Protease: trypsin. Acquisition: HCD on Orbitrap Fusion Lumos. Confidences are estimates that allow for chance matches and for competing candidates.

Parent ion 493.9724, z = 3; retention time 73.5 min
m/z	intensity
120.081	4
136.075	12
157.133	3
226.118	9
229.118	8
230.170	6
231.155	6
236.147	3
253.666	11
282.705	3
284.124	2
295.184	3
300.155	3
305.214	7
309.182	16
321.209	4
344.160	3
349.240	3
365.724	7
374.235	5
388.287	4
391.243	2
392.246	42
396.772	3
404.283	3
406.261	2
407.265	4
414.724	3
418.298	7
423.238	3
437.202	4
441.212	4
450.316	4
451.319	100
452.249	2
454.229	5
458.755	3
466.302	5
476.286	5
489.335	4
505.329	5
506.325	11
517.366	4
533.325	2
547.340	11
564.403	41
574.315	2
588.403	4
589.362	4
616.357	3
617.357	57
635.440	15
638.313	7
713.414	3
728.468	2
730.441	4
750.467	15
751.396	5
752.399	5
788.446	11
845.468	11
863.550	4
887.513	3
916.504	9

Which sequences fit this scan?
#1 [+304.2071]-SPQLDALK[+304.2071]: confident

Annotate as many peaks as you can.
  451.319 y1
  617.357 b3
  392.246 b1
  564.403 y2
  635.440 y3
  750.467 y4
  845.468 b5
  226.118 int(PQ)
  916.504 b6
  229.118 int(LD)
  305.214 tag ion
  454.229 int(PQLD)
  730.441 b4
  589.362 a3
  863.550 y5
  300.155 int(LDA)
  713.414 b4-NH3
  282.705 y2 2+

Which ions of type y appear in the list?
y1, y2, y3, y4 and y5.

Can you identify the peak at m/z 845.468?
The peak at m/z 845.468 is assigned to b5, which represents the first 5 residues (SPQLD), charge 1+.

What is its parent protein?
Endoplasmic reticulum metallopeptidase 1 (ERMP1, Q7Z2K6), residues 876 to 883.